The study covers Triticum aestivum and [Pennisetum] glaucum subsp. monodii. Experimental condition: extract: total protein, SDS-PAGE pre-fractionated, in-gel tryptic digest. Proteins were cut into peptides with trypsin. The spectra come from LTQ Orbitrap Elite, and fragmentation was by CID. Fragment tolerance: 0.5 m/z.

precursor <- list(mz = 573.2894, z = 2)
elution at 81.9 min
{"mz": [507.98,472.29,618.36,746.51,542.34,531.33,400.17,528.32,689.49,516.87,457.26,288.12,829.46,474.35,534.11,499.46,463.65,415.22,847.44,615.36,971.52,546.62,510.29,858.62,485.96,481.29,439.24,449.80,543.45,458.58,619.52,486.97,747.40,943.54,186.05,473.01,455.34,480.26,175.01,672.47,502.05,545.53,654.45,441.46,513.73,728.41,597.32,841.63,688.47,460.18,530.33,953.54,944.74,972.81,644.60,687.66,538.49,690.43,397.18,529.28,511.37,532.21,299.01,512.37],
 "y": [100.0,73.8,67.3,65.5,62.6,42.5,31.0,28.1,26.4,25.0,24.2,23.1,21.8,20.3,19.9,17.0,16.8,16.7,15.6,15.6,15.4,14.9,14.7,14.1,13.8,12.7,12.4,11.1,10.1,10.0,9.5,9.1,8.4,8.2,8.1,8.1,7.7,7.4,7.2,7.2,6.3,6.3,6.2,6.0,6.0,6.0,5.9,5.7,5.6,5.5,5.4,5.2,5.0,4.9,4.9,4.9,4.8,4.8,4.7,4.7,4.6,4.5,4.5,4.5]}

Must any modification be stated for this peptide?
Yes, report acetylation on the N-terminus.

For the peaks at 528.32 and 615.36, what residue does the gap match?
Gap: 87.04 | Match: serine (S) | Residue mass: 87.03

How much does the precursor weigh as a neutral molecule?
That works out to 1144.564 Da: (m/z − 1.00728) × 2.

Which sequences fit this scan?
(+42.01)-AANTGASGWLR
How sure: very high
Alternatives: nothing close

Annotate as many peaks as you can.
288.12 = y2; 474.35 = y3; 531.33 = y4; 618.36 = y5; 689.49 = y6; 746.51 = y7; 847.44 = y8; 481.29 = y9^2+; 516.87 = y10^2+; 400.17 = b4; 457.26 = b5; 528.32 = b6; 615.36 = b7; 971.52 = b10; 728.41 = y7-H2O; 829.46 = y8-H2O; 472.29 = y9-H2O^2+; 507.98 = y10-H2O^2+; 439.24 = b5-H2O; 510.29 = b6-H2O; 597.32 = b7-H2O; 654.45 = b8-H2O; 953.54 = b10-H2O; 943.54 = y9-H2O or a10; 529.28 = b6 isotope; 532.21 = y4 isotope; 619.52 = y5 isotope; 690.43 = y6 isotope; 747.40 = y7 isotope